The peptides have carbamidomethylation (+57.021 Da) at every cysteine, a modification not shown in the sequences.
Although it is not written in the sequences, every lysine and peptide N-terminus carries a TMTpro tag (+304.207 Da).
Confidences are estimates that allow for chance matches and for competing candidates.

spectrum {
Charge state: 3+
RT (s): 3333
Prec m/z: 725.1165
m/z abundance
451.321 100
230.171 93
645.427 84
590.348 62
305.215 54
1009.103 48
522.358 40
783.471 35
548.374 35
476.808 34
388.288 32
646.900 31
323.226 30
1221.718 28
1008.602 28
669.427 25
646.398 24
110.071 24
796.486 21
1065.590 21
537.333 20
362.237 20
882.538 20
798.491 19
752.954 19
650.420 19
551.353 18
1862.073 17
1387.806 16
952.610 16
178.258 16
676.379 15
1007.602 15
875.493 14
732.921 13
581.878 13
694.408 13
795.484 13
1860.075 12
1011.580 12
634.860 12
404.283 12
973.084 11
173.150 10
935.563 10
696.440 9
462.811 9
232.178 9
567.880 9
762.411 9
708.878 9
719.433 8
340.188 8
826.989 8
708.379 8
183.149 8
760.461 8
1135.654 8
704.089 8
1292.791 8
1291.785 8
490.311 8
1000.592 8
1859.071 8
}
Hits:
1) GTGKPLEVNFAK	90%
PTMs: only the fixed ones
Formula: C81[13C]21H168N18[15N]6O26
Theoretical neutral mass: 2172.3088 Da
Mass error: +8.7 ppm
Cleavages seen: 8 of 11
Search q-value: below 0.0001
Residues the ladder does not order: T2-K4, P5-L6
Explained peaks:
  305.215 whole tag
  340.188 int. PLE
  362.237 b1
  451.321 y1
  476.808 b4^2
  522.358 y2
  581.878 b6^2
  646.398 b7^2
  646.900 b7^2 isotope
  669.427 y3
  719.433 precursor-NH3^3
  752.954 b9^2
  783.471 y4
  882.538 y5
  952.610 b4
  1011.580 y6
  1221.718 y8
  1291.785 b7
  1292.791 b7 isotope

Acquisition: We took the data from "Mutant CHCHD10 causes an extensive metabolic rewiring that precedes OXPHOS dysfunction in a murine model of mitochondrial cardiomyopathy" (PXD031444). Organism(s): Mus musculus. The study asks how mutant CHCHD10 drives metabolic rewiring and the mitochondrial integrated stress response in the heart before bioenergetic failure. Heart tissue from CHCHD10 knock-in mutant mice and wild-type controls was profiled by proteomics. Conditions of this sample: material: heart. The sample was digested using trypsin. Acquisition: HCD on Orbitrap Fusion Lumos.